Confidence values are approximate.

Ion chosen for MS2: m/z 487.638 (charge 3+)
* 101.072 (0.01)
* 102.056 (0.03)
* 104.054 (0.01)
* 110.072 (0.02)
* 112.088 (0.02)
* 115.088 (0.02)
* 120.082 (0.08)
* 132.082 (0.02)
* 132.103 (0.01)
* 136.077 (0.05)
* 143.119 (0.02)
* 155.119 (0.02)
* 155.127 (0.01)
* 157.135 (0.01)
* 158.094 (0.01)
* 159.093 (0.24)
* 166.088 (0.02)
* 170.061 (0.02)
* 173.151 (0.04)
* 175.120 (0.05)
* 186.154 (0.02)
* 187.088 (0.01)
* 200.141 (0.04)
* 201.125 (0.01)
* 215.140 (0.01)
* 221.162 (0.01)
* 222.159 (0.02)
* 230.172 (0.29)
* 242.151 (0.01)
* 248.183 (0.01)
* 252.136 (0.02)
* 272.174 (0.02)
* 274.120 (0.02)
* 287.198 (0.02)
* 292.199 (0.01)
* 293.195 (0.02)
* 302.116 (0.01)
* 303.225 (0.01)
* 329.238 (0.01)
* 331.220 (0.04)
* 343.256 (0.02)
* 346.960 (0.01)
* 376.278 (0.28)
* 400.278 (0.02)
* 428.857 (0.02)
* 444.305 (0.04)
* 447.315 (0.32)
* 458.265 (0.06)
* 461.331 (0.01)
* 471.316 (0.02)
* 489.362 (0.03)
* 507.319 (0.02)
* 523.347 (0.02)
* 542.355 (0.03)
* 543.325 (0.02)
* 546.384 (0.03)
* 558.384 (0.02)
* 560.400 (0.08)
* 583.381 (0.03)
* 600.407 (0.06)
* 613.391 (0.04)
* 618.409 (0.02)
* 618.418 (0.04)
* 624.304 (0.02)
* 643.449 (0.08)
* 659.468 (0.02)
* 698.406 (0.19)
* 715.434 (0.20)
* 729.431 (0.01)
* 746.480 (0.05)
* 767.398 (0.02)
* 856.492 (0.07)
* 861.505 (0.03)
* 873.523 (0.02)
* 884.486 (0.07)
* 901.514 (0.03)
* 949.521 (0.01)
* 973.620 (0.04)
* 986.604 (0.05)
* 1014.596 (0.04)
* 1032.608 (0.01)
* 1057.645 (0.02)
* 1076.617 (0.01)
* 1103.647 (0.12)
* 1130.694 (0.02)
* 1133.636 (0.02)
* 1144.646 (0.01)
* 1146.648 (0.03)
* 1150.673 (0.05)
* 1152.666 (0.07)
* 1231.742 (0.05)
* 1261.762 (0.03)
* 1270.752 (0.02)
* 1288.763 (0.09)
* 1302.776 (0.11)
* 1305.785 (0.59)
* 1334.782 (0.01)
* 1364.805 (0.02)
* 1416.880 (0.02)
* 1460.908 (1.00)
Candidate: (tmt)-TIRDWLAK(tmt) [confident]
Chemical formula: C62[13C]8H115N15[15N]2O16 | Calculated monoisotopic mass: 1459.8917 Da | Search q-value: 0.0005 | Source protein: Haloacid dehalogenase-like hydrolase (H16_A1601, Q0KB88) | Residues whose order the peaks leave open: none
Marked peaks: 376.278 y1+; 447.315 y2+; 560.400 y3+; 746.480 y4+; 861.505 y5+; 1130.694 y7+; 331.220 b1+; 444.305 b2+; 600.407 b3+; 715.434 b4+; 901.514 b5+; 1014.596 b6+; 543.325 b7++; 583.381 b3-NH3+; 698.406 b4-NH3+; 884.486 b5-NH3+; 303.225 a1+; 873.523 a5+; 986.604 a6+; 1460.908 prec+; 112.088 imm(R-NH3); 159.093 imm(W); 230.172 intact tag

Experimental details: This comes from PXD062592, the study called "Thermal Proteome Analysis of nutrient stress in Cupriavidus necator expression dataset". Sample organism: Cupriavidus necator H16. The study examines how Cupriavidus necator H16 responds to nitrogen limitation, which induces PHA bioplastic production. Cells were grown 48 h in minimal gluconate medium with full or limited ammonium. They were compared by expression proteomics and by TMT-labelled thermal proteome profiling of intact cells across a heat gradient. Experimental condition: strain: H16; material: cells. Digestion protease: trypsin. Which instrument? Q Exactive. Fragment m/z values are singly charged equivalents where a charge could be assigned, and as recorded otherwise.